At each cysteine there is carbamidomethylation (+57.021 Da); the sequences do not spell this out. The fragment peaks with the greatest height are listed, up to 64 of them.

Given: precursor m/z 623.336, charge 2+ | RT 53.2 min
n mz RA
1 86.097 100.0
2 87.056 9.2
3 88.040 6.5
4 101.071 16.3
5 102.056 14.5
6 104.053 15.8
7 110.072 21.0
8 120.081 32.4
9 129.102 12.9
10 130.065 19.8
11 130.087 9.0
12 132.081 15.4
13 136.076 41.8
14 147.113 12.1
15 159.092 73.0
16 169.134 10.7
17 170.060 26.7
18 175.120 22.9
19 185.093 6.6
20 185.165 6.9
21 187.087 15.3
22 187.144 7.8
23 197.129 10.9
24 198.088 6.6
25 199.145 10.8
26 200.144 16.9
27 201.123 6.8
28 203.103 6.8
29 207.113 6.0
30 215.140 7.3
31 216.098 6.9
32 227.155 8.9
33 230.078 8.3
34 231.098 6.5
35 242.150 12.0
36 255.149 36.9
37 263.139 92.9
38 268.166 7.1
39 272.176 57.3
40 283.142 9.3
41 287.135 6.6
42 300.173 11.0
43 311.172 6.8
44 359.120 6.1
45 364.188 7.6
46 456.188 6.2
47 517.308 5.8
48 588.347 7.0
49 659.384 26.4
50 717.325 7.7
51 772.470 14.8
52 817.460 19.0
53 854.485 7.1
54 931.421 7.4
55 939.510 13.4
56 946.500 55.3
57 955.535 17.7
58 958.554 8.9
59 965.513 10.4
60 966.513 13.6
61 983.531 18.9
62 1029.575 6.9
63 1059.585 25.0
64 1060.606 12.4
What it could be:
  WLETRPVTPF (confidence 0.60)
  WIETRPVTPF (confidence 0.40)
Mass alone cannot separate the I and L versions.
Precursor neutral mass: 1244.657 Da
Explained peaks for the leading candidate: 86.10 imm. L/I, 102.06 imm. E, 120.08 imm. F, 159.09 imm. W, 169.13 int PV-CO, 197.13 int PV, 201.12 int VT, 203.10 int ET-CO, 231.10 int ET, 263.14 y2, 272.18 a2, 300.17 b2, 364.19 y3, 817.46 y7, 946.50 y8, 955.54 a8, 965.51 b8-H2O, 966.51 b8-NH3, 983.53 b8, 1059.59 y9

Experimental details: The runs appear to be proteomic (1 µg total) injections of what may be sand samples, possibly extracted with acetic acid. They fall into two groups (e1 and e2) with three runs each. Proteins were digested with trypsin. Fragmentation technique: HCD.